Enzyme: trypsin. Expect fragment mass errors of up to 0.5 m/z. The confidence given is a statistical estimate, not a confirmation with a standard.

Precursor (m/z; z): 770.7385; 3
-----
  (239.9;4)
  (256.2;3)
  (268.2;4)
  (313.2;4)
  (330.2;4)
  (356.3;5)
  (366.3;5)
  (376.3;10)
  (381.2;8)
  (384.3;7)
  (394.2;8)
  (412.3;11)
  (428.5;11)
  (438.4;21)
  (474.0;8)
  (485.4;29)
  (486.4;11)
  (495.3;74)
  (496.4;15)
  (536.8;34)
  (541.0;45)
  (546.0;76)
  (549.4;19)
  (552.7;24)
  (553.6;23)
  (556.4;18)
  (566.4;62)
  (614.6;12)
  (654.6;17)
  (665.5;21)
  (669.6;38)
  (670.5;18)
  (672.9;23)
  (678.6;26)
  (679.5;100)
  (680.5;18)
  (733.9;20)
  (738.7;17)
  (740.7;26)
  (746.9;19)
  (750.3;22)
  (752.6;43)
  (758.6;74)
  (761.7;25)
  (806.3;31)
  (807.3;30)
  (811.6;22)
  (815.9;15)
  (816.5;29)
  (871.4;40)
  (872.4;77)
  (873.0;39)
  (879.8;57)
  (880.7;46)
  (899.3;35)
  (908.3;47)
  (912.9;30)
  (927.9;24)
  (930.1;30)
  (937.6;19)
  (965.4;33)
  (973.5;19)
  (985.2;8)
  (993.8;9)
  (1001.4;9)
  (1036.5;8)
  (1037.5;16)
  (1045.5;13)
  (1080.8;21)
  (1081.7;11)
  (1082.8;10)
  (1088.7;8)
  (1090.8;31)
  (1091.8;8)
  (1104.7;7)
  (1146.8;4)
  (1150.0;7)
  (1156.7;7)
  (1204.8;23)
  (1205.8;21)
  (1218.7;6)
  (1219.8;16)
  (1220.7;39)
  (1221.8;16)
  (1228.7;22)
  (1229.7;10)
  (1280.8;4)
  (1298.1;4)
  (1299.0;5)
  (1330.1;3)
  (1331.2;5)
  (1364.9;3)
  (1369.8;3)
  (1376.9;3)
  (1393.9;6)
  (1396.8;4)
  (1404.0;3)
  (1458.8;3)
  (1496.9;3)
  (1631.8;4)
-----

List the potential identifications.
{"YGSGSVFM[Oxidation]K[Label:13C(6)15N(2)]PAAPGTGVIAGGPVR[Label:13C(6)15N(4)]": "99%"}

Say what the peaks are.
679.5 [y7], 546.0 [y12 2+], 495.3 [y5], 566.4 [y6], 908.3 [b19 2+], 873.0 [b18 2+], 1220.7 [b12], 965.4 [b21 2+], 1090.8 [y12], 930.1 [y19 2+], 816.5 [b17 2+], 665.5 [y15 2+], 438.4 [y4], 733.9 [y16 2+], 973.5 [y20 2+], 549.4 [y6-NH3], 680.5 [y7 iso1], 738.7 [b15 2+], 1221.8 [b12 iso1], 496.4 [y5 iso1], 1045.5 [y22 2+], 993.8 [y11 or y21-NH3 2+], 381.2 [y3], 1091.8 [y12 iso1], 1631.8 [b17], 1458.8 [b15-NH3]

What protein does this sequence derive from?
Small ribosomal subunit protein uS5 (rpsE, A6QJ75), residues 89 to 112.